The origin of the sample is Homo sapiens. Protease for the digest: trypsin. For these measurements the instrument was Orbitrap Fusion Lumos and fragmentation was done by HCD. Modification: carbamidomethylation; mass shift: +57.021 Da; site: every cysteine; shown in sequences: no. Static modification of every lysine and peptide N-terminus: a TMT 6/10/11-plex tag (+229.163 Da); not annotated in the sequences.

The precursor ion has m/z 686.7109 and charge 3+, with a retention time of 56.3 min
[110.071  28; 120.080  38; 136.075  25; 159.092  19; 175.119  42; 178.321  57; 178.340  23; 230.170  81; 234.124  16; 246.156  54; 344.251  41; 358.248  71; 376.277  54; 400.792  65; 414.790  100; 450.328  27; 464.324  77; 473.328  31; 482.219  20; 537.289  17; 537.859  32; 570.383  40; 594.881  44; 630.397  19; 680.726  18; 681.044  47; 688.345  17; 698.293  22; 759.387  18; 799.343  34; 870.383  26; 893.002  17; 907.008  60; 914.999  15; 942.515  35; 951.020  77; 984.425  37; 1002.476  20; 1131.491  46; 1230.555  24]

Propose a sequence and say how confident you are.
KGAIVFNATSEFCR (very strong)

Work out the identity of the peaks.
175.119 [y1 +R] | 482.219 [y3 +FC] | 698.293 [y5 +SE] | 799.343 [y6 +T] | 870.383 [y7 +A] | 984.425 [y8 +N] | 1131.491 [y9 +F] | 1230.555 [y10 +V] | 358.248 [b3^2+ +KGA] | 414.790 [b4^2+ +I] | 464.324 [b5^2+ +V] | 537.859 [b6^2+ +F] | 594.881 [b7^2+ +N] | 630.397 [b8^2+ +A] | 942.515 [b13^2+] | 681.044 [parent-NH3^3+] | 120.080 [immonium F] | 230.170 [intact tag]